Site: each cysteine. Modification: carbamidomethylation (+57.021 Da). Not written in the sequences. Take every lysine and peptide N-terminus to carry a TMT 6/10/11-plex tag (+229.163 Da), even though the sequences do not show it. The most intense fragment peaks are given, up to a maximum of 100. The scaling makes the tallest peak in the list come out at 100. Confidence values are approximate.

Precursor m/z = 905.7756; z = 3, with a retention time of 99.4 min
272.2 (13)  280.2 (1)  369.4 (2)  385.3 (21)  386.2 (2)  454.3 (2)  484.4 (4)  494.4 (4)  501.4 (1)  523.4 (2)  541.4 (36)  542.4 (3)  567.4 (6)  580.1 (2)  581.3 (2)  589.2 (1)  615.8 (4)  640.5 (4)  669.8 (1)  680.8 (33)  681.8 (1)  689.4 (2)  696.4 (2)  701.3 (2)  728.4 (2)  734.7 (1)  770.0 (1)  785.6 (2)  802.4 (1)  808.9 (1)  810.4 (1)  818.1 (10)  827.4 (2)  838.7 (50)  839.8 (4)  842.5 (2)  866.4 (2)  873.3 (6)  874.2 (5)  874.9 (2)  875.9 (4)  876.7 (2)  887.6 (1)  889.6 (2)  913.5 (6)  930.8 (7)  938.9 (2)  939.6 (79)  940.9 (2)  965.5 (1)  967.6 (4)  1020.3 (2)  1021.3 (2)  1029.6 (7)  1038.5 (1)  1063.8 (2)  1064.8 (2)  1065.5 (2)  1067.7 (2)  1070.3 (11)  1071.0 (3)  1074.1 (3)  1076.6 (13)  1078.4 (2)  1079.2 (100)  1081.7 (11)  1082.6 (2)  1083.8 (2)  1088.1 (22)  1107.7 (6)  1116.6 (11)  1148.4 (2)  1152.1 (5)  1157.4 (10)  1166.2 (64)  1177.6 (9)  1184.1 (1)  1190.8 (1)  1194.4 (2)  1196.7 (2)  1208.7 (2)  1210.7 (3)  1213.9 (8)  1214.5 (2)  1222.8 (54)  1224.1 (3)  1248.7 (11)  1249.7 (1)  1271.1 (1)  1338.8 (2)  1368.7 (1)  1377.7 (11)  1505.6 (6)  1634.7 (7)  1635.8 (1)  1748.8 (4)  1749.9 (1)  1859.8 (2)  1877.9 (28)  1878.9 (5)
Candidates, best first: {"TYSM[Oxidation]GGAYTAEQENEPTVGVIPR": 0.99}
Calculated monoisotopic mass: 2714.3061 Da | Precursor error: -0.4 ppm | Matched intensity: 83% | Bonds covered: 15 of 22 | Source protein: Chromosome-associated kinesin KIF4A (KIF4A, O95239) | Organism: Homo sapiens | Precursor neutral mass: 2714.305 Da
Labelled peaks: 272.2 = y2; 385.3 = y3; 386.2 = y3 iso1; 484.4 = y4; 494.4 = b2; 541.4 = y5; 542.4 = y5 iso1; 640.5 = y6; 680.8 = b11-H2O++; 689.4 = b11++; 818.1 = b13++; 838.7 = y8; 839.8 = y8 iso1; 913.5 = b7; 939.6 = b15++; 967.6 = y9; 1029.6 = b17-H2O++; 1076.6 = b8; 1079.2 = b18-H2O++; 1081.7 = y10; 1082.6 = y10 iso1; 1088.1 = b18++; 1107.7 = b19-H2O++; 1116.6 = b19++; 1157.4 = b20-H2O++; 1166.2 = b20++; 1177.6 = b9; 1210.7 = y11; 1213.9 = b21-H2O++; 1222.8 = b21++; 1248.7 = b10; 1249.7 = b10 iso1; 1338.8 = y12; 1377.7 = b11; 1505.6 = b12; 1634.7 = b13; 1635.8 = b13 iso1; 1748.8 = b14; 1749.9 = b14 iso1; 1877.9 = b15; 1878.9 = b15 iso1

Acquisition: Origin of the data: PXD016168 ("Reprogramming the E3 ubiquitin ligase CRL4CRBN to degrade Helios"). Origin (species): Homo sapiens. Sample details: run type: fraction series; strain: Jurkat; material: cells; health: T-cell acute lymphoblastic leukemia cell line; time: 4 hours; tmt channels: vehicle (DMSO) x3, ALV1 1 µM, ALV2 1 µM; fraction: 21. The enzyme used for digestion was trypsin. Acquisition: CID on Orbitrap Fusion Lumos. MS2 resolution: low (0.5 m/z tolerance).